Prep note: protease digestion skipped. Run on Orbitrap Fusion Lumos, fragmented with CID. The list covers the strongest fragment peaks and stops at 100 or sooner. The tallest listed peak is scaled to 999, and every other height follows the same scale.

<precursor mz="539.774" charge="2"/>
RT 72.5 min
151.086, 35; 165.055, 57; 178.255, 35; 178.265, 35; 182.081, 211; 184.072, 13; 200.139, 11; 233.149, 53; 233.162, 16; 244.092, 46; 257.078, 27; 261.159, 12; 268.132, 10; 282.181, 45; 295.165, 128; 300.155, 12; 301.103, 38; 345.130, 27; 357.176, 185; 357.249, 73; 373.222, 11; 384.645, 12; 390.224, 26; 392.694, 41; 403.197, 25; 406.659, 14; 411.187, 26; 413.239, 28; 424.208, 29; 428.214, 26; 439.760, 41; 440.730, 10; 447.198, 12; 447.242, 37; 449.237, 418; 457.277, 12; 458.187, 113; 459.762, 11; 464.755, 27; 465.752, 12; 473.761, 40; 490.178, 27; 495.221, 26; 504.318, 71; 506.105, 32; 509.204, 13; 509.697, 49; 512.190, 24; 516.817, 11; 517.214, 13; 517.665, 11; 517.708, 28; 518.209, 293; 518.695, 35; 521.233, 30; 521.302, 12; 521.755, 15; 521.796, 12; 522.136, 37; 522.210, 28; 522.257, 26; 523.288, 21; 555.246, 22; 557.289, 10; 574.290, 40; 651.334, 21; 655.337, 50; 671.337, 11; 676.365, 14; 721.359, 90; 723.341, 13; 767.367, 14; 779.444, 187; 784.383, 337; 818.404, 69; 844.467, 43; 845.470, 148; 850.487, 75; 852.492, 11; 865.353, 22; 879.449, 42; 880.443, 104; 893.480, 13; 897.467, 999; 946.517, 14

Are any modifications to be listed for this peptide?
None to report.

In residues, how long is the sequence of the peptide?
9 residues in total.

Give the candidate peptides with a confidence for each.
QADLINELY 0.99

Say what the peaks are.
- 897.467: b8
- 784.383: b7
- 182.081: y1
- 357.176: int. INE
- 295.165: y2
- 880.443: b8-NH3
- 655.337: b6
- 879.449: y7
- 424.208: y3
- 413.239: int. ADLI
- 411.187: b4-NH3
- 428.214: b4
- 651.334: y5
- 523.288: b5-H2O
- 300.155: int. ADL

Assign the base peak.
At m/z 897.467 the ion is b8, which denotes the first 8 residues (QADLINEL), charge 1+.

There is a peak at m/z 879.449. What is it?
m/z: 879.449 | Ion: y7 | Description: the last 7 residues (DLINELY), charge 1+

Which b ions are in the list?
b4, b6, b7 and b8.

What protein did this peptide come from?
Ubiquitin carboxyl-terminal hydrolase 47 (USP47, Q96K76), residues 293 to 301.